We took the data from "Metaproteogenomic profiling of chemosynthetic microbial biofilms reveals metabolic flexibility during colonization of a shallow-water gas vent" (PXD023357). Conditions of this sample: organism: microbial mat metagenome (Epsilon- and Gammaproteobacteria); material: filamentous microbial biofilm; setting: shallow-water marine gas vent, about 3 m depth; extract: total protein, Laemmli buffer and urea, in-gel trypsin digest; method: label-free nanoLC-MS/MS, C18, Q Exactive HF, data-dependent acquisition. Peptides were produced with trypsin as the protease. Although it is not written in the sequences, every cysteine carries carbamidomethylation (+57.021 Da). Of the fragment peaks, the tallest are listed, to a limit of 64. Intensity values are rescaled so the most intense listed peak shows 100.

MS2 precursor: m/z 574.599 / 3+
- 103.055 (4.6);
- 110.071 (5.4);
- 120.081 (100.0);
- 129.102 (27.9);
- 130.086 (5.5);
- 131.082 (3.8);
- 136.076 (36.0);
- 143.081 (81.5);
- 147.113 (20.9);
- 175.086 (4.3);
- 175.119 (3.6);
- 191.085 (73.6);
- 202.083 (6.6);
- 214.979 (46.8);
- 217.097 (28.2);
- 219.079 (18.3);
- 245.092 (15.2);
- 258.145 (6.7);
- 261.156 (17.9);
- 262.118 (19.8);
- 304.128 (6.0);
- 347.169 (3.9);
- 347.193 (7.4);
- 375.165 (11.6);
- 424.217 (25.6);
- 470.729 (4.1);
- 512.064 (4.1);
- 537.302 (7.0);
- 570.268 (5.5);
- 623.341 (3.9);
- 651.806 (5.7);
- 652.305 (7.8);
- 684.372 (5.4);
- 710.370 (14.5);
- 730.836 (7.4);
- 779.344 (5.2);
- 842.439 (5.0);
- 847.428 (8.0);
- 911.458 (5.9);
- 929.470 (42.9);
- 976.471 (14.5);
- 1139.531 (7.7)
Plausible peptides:
1. FNSAYYEHSYLAEK | 99%
Molecular formula: C80H108N18O25
Theoretical neutral mass: 1720.7733 Da
Share of listed intensity explained: 49%
Cleavages seen: 9 of 13
Labelled peaks:
- 103.055 (4.6) ?;
- 110.071 (5.4) imm. H;
- 120.081 (100.0) imm. F;
- 129.102 (27.9) y1-H2O;
- 130.086 (5.5) y1-NH3;
- 131.082 (3.8) ?;
- 136.076 (36.0) imm. Y;
- 143.081 (81.5) ?;
- 147.113 (20.9) y1;
- 175.086 (4.3) ?;
- 175.119 (3.6) ?;
- 191.085 (73.6) ?;
- 202.083 (6.6) internal NS;
- 214.979 (46.8) ?;
- 217.097 (28.2) ?;
- 219.079 (18.3) ?;
- 245.092 (15.2) b2-NH3;
- 258.145 (6.7) y2-H2O;
- 261.156 (17.9) ?;
- 262.118 (19.8) b2;
- 304.128 (6.0) ?;
- 347.169 (3.9) ?;
- 347.193 (7.4) y3;
- 375.165 (11.6) ?;
- 424.217 (25.6) y7(2+);
- 470.729 (4.1) ?;
- 512.064 (4.1) ?;
- 537.302 (7.0) ?;
- 570.268 (5.5) y9(2+);
- 623.341 (3.9) y5;
- 651.806 (5.7) y10(2+);
- 652.305 (7.8) y10(2+) 13C;
- 684.372 (5.4) ?;
- 710.370 (14.5) y6;
- 730.836 (7.4) y12(2+);
- 779.344 (5.2) b13-H2O(2+);
- 842.439 (5.0) ?;
- 847.428 (8.0) y7;
- 911.458 (5.9) ?;
- 929.470 (42.9) ?;
- 976.471 (14.5) y8;
- 1139.531 (7.7) y9
Another precursor seems to contribute: SMSGTFLYNK [z=2] - 219.079 b2, 261.156 y2, 537.302 y4, 684.372 y5, 842.439 y7, 929.470 y8